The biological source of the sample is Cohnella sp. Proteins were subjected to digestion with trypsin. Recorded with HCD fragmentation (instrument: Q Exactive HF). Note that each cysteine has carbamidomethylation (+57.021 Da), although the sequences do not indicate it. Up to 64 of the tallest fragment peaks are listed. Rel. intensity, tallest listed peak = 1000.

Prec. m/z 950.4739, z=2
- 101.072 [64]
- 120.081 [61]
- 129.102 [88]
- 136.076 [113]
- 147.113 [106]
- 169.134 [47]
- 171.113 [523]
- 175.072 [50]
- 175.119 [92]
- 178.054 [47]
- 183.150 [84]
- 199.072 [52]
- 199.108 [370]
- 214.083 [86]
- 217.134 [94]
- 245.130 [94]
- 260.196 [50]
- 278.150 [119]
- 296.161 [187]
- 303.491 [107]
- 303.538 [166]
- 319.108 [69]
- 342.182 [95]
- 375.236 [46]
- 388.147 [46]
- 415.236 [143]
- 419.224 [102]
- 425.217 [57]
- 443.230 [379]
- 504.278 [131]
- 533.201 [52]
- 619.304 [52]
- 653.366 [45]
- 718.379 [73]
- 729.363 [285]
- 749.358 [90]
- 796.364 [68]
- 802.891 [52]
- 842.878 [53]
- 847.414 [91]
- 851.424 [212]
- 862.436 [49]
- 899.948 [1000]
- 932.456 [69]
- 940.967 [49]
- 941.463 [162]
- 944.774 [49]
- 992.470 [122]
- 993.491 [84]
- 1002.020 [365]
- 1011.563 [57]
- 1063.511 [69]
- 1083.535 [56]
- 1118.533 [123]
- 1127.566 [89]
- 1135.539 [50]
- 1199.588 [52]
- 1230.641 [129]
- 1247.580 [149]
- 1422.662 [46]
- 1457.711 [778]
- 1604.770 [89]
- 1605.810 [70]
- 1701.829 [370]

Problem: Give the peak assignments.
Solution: y(1) = 175.119, y(3) = 375.236, y(4) = 504.278, y(5) = 619.304, y(6) = 718.379, y(7) = 847.414, y(10) = 1118.533, y(11) = 1247.580, y(13) = 1457.711, y(13)²⁺ = 729.363, y(14) = 1604.770, y(14)²⁺ = 802.891, y(15) = 1701.829, y(15)²⁺ = 851.424, y(16)²⁺ = 899.948, b(2) = 199.108, b(3) = 296.161, b(4) = 443.230, b(6) = 653.366, b(3)-H2O = 278.150, b(4)-H2O = 425.217, a(2) = 171.113, a(4) = 415.236, precursor-H2O²⁺ = 941.463, int PF-CO = 217.134, int PF = 245.130, int PPF = 342.182, imm(F) = 120.081

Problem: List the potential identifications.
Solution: TPPFPIEDGVEVDESLR (99%)

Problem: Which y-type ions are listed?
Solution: y1, y3, y4, y5, y6, y7, y10, y11, y13, y14, y15 and y16.

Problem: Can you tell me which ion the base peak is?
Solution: m/z 899.948 is y(16)²⁺: the last 16 residues (PPFPIEDGVEVDESLR), charge 2+.

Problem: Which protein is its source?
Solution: Aspartate--tRNA ligase (aspS, A0A3D9KMG8, Cohnella phaseoli), residues 110 to 126; it is shared, with other genes numbering 1.